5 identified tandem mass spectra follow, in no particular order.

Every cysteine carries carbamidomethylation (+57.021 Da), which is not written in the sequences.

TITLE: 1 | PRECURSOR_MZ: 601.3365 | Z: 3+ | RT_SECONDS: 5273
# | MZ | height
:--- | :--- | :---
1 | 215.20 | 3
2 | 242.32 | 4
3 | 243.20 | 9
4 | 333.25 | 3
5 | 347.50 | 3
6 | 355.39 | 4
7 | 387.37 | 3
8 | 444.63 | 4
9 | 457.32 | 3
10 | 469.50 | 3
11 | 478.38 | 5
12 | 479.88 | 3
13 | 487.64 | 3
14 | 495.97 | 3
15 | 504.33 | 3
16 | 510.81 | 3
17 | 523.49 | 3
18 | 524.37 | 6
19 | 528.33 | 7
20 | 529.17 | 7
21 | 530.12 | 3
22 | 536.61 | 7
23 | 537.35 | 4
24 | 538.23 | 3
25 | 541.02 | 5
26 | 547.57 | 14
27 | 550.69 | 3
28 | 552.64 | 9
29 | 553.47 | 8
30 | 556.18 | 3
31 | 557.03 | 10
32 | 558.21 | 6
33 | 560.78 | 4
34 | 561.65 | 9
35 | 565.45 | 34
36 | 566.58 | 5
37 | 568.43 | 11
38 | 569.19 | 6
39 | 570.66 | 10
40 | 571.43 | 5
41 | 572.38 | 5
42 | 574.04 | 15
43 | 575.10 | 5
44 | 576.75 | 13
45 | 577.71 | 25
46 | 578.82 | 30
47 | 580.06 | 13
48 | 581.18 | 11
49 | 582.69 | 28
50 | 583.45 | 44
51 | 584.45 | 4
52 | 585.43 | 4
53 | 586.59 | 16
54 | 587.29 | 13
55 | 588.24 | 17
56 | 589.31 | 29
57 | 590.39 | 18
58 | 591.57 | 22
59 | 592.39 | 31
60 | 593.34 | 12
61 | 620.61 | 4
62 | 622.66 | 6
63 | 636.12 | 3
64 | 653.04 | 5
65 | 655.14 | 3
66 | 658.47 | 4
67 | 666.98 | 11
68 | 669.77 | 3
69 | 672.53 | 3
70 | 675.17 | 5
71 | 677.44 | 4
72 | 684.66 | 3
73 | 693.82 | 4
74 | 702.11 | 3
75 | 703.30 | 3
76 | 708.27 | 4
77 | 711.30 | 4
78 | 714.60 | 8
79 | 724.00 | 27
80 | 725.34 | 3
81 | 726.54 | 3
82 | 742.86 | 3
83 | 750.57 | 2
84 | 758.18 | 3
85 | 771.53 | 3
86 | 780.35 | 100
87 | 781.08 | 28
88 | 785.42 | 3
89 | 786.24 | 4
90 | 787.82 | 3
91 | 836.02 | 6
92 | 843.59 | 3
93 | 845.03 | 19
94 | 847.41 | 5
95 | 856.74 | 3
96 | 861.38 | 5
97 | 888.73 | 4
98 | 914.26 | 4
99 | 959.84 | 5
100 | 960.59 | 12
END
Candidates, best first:
1. IEINFPAEYPFK[Label:13C(6)]PPK[Label:13C(6)], high
Assigned peaks: 243.20 b2 | 578.82 b10-H2O++ | 588.24 b10++ | 589.31 a5 | 666.98 y11++ | 724.00 y12++ | 780.35 y13++ | 785.42 b7 | 845.03 y14++

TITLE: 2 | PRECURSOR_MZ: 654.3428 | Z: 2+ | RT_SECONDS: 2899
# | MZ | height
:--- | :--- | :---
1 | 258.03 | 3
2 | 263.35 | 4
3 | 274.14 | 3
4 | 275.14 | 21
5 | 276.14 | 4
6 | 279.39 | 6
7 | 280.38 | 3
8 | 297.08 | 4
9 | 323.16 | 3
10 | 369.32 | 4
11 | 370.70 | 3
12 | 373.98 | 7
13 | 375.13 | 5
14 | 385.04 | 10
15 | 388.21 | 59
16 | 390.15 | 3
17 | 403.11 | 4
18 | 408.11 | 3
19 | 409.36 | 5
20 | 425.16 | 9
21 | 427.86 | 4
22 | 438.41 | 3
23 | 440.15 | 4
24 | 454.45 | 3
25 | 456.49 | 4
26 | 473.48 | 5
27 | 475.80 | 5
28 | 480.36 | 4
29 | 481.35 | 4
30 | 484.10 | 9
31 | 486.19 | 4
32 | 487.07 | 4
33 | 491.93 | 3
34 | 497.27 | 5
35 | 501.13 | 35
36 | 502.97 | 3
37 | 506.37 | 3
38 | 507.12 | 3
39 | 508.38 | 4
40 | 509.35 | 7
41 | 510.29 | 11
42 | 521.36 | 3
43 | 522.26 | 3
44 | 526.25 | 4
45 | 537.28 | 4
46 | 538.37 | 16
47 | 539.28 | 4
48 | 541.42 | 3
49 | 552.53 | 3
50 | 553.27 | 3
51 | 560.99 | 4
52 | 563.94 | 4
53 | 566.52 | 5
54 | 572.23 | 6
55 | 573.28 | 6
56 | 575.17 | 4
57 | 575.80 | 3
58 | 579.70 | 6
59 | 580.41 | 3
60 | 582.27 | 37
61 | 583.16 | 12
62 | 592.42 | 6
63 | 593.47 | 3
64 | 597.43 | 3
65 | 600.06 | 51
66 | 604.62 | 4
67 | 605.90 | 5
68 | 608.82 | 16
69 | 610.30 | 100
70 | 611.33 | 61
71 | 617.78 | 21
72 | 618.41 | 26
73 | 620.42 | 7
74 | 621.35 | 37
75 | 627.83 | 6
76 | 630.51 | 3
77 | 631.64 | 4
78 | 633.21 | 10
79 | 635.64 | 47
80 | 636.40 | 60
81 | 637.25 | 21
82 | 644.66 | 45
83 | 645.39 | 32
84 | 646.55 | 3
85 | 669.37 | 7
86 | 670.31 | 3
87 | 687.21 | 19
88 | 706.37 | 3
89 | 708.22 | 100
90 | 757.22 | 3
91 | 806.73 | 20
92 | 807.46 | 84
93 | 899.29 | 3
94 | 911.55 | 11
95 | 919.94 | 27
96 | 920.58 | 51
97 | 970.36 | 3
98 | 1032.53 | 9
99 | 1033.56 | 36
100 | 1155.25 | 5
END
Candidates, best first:
1. NCIIVSPDAGGAK[Label:13C(6)], high
Assigned peaks: 258.03 b2-NH3 | 275.14 b2 | 388.21 b3 | 409.36 y5 | 484.10 b4-NH3 | 501.13 b4 | 572.23 a5 | 582.27 b5-H2O | 600.06 b5 | 621.35 y7 | 645.39 precursor-H2O++ | 669.37 b6-H2O | 687.21 b6 | 708.22 y8 | 807.46 y9 | 899.29 b8 | 920.58 y10 | 970.36 b9 | 1033.56 y11

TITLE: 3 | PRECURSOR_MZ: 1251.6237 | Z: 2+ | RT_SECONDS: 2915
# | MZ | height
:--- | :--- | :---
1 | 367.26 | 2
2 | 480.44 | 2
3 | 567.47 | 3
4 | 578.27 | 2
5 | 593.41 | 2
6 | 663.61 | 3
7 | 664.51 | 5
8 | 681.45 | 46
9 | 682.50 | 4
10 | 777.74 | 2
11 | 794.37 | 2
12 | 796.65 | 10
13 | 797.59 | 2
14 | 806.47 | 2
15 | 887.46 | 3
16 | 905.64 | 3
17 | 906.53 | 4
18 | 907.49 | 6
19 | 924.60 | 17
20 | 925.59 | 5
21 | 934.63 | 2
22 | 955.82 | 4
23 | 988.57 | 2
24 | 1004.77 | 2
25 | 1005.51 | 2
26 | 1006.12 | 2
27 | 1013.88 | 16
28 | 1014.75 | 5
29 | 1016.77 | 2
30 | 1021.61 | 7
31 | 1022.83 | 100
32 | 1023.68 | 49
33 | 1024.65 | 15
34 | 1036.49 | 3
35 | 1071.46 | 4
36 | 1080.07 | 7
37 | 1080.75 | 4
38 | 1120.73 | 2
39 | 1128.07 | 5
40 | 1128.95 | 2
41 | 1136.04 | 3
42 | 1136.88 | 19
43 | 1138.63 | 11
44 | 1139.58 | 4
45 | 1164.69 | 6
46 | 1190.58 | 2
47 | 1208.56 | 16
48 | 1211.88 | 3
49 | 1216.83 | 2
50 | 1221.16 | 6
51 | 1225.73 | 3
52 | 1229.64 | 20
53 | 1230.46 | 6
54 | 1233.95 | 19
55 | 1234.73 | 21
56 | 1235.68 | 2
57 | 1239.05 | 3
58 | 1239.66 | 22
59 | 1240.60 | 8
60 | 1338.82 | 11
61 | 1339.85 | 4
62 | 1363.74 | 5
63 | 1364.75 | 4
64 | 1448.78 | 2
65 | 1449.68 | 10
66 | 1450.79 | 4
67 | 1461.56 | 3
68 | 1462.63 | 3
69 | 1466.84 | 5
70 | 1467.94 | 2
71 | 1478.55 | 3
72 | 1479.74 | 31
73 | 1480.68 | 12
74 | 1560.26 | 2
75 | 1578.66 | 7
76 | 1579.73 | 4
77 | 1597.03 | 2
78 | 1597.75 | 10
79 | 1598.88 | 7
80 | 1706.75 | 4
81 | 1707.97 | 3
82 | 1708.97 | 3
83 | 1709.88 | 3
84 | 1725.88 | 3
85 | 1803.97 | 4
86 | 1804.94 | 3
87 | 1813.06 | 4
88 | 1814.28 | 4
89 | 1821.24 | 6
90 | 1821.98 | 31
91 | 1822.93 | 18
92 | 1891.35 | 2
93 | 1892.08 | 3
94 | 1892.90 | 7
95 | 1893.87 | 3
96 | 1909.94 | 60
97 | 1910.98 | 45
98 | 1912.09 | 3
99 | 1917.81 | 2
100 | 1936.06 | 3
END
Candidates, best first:
1. TEIDK[Label:13C(6)]PSQMQVTDVQDNSISVR[Label:13C(6)], high
Assigned peaks: 367.26 y3 | 480.44 y4 | 567.47 y5 | 593.41 b5 | 664.51 y6-NH3 | 681.45 y6 | 682.50 y6 isotope | 796.65 y7 | 797.59 y7 isotope | 887.46 b8-H2O | 905.64 b8 | 906.53 y8-H2O | 924.60 y8 | 925.59 y8 isotope | 1013.88 y18-H2O++ | 1022.83 y18++ | 1036.49 b9 | 1080.07 y19++ | 1120.73 y10-H2O | 1136.88 y20++ | 1138.63 y10 | 1139.58 y10 isotope | 1164.69 b10 | 1239.66 y11 | 1240.60 y11 isotope | 1338.82 y12 | 1339.85 y12 isotope | 1448.78 y13-H2O | 1449.68 y13-NH3 | 1450.79 y13-NH3 isotope | 1466.84 y13 | 1467.94 y13 isotope | 1479.74 b13 | 1480.68 b13 isotope | 1578.66 b14 | 1597.75 y14 | 1598.88 y14 isotope | 1706.75 b15 | 1708.97 y15-NH3 | 1709.88 y15-NH3 isotope | 1725.88 y15 | 1803.97 b16-H2O | 1813.06 y16 | 1821.98 b16 | 1822.93 b16 isotope | 1892.08 y17-H2O | 1892.90 y17-NH3 | 1893.87 y17-NH3 isotope | 1909.94 y17 | 1910.98 y17 isotope | 1936.06 b17

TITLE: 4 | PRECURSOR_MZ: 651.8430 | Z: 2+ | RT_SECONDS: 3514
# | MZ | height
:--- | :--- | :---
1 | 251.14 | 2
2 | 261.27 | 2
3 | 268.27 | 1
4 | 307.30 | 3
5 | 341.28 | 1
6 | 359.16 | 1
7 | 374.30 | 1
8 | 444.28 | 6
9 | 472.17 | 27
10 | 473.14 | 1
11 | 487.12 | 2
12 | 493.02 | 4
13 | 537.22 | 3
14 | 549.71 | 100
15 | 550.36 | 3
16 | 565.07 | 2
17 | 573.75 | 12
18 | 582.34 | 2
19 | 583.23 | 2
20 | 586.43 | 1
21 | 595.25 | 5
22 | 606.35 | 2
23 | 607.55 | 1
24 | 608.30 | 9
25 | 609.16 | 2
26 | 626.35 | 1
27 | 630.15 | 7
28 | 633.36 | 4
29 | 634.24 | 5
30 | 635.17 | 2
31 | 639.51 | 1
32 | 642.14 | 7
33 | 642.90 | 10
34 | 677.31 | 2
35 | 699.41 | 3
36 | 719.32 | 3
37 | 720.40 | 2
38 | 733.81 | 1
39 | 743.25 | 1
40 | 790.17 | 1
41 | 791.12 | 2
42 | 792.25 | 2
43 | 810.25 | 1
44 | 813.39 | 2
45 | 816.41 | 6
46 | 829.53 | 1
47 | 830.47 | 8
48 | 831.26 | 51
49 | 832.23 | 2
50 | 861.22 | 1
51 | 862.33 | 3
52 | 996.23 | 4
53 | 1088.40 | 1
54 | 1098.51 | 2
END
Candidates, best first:
1. GFPGLPGPSGEPGK[Label:13C(6)], fairly high
Assigned peaks: 307.30 y3 | 444.28 a5 | 472.17 b5 | 473.14 b5 isotope | 493.02 y5 | 549.71 y12++ | 608.30 b7-H2O | 609.16 b7-H2O isotope | 642.90 precursor-H2O++ | 677.31 y7 | 831.26 y9 | 832.23 y9 isotope | 996.23 b11 | 1098.51 y12

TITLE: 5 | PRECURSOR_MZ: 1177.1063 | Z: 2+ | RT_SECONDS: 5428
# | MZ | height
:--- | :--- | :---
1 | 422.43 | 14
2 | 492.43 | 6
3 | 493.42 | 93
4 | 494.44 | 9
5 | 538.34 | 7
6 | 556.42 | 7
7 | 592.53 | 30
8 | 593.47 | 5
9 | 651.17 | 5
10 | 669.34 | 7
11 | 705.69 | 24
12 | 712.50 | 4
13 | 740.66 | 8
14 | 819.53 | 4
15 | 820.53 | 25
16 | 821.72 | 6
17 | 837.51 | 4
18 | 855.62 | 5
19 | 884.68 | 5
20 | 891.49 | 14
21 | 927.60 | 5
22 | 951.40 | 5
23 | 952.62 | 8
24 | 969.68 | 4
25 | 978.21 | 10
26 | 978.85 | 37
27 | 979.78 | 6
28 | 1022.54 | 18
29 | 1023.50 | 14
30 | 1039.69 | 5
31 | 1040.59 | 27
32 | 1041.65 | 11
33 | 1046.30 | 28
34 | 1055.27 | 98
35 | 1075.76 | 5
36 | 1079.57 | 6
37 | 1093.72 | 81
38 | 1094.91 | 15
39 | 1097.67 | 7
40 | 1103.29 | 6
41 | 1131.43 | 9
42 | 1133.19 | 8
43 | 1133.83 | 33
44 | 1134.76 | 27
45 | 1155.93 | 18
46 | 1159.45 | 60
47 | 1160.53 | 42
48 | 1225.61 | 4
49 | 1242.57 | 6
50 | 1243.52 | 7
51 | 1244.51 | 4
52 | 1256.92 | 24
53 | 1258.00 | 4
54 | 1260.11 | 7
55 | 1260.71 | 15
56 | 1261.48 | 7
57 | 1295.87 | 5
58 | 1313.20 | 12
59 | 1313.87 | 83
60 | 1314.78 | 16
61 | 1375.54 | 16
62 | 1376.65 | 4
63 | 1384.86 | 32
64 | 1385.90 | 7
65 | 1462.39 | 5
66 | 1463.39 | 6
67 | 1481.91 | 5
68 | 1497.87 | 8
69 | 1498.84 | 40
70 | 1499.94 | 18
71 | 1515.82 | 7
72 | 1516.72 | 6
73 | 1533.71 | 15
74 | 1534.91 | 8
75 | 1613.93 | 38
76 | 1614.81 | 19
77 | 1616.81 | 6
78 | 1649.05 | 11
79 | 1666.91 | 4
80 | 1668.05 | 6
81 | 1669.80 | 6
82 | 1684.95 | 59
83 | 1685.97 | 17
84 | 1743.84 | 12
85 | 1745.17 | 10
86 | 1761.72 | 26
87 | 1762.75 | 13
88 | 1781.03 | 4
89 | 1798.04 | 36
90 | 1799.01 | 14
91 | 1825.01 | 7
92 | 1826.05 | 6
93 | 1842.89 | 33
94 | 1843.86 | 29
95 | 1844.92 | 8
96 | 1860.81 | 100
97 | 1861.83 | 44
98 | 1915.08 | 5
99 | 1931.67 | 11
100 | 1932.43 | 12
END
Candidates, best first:
1. MLPTIIADNAGYDSADLVAQLR[Label:13C(6)], high
Assigned peaks: 422.43 y3 | 493.42 y4 | 494.44 y4 isotope | 538.34 b5-H2O | 556.42 b5 | 592.53 y5 | 593.47 y5 isotope | 669.34 b6 | 705.69 y6 | 712.50 a7 | 740.66 b7 | 820.53 y7 | 821.72 y7 isotope | 837.51 b8-H2O | 855.62 b8 | 891.49 y8 | 952.62 b9-NH3 | 969.68 b9 | 978.85 y9 | 979.78 y9 isotope | 1022.54 b10-H2O | 1040.59 b10 | 1041.65 b10 isotope | 1046.30 y20-H2O++ | 1055.27 y20++ | 1075.76 y10-H2O | 1079.57 b11-H2O | 1093.72 y10 | 1094.91 y10 isotope | 1097.67 b11 | 1256.92 y11 | 1258.00 y11 isotope | 1260.71 b12 | 1295.87 y12-H2O | 1313.87 y12 | 1314.78 y12 isotope | 1375.54 b13 | 1376.65 b13 isotope | 1384.86 y13 | 1385.90 y13 isotope | 1481.91 y14-NH3 | 1498.84 y14 | 1499.94 y14 isotope | 1515.82 b15-H2O | 1533.71 b15 | 1534.91 b15 isotope | 1613.93 y15 | 1614.81 y15 isotope | 1649.05 b16 | 1666.91 y16-H2O | 1668.05 y16-NH3 | 1684.95 y16 | 1685.97 y16 isotope | 1743.84 b17-H2O | 1761.72 b17 | 1762.75 b17 isotope | 1781.03 y17-NH3 | 1798.04 y17 | 1799.01 y17 isotope | 1842.89 b18-H2O | 1843.86 b18-H2O isotope | 1860.81 b18 | 1861.83 b18 isotope | 1915.08 b19-NH3

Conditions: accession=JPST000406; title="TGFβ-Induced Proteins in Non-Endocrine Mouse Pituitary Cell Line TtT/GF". The biological material was derived from Mus musculus. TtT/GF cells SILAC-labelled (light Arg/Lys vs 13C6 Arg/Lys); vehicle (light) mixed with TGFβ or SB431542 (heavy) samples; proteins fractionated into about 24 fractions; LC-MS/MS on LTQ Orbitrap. Protein digestion was performed with trypsin. Mass spectrometer: LTQ Orbitrap. Fragment tolerance: 0.5 m/z.